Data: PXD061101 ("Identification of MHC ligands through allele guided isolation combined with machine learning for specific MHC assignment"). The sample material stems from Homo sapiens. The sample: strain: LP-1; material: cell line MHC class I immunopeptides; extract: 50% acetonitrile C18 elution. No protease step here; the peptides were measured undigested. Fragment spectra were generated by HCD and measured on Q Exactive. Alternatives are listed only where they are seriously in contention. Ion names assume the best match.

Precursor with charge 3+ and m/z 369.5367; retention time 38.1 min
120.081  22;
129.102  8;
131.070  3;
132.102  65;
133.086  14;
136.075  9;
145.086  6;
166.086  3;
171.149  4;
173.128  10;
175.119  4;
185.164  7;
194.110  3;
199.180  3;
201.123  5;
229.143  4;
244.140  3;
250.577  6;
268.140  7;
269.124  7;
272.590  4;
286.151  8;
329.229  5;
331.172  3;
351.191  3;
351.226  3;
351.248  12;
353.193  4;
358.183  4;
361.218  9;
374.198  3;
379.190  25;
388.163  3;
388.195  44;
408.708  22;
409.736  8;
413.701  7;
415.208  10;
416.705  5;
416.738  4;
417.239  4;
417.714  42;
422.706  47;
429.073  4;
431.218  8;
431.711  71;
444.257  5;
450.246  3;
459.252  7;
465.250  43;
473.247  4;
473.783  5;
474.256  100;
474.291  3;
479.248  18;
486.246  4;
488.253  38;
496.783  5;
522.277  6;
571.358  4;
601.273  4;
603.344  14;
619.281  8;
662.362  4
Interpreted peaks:
- 120.081: F immonium
- 132.102: y1
- 173.128: internal-SL-CO
- 201.123: internal-SL
- 244.140: internal-RS
- 268.140: b2-H2O
- 269.124: b2-NH3
- 286.151: b2
- 379.190: b6-H2O^2
- 388.195: b6^2
- 415.208: b3-H2O
- 422.706: b7-H2O^2
- 431.711: b7^2
- 479.248: b8-H2O^2
- 486.246: b4-H2O
- 488.253: b8^2
- 601.273: b5-H2O
- 603.344: y5
- 619.281: b5
Candidates:
1. ERFADRSLL | 0.99
Mods: none | Formula: C48H79N15O15 | Theoretical neutral mass: 1105.5880 Da | Precursor mass error: +0.2 ppm | Cleavages seen: 6 of 8 | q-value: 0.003 | Protein match: Protein phosphatase 1 regulatory subunit 12A (PPP1R12A, O14974) | Position in protein: 972-980 | Species: Homo sapiens | Precursor neutral mass: 1105.588 Da | Residues whose order the peaks leave open: E1-R2, F3-A4